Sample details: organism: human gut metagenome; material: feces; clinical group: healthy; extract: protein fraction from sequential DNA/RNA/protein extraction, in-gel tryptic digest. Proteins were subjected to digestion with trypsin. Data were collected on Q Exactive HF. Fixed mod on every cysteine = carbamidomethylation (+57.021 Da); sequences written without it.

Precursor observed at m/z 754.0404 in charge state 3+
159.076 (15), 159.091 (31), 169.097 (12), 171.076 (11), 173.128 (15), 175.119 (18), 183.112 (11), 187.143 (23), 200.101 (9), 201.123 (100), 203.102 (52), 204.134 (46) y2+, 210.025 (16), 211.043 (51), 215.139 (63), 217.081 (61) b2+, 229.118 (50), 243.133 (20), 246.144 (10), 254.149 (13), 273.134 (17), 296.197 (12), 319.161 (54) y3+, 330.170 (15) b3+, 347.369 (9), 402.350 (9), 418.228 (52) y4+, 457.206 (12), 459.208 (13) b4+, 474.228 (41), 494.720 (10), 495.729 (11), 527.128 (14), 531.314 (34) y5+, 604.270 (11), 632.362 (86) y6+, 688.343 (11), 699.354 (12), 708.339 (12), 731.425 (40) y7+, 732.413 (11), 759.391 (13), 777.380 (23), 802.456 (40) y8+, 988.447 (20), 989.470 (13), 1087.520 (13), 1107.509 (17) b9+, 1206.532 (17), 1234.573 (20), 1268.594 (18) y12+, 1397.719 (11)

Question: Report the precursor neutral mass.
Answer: Taking the proton mass 1.00728 off the m/z and then multiplying by 3 gives 2259.099 Da.

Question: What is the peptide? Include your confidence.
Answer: TDLEEYLKDMGYAVTIVDGK [0.99]

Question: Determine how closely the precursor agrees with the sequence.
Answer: The m/z calculates to 754.0400, so the error is +0.6 ppm.

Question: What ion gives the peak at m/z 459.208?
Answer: That's b4+ at m/z 459.208, in other words the first 4 residues (TDLE), charge 1+.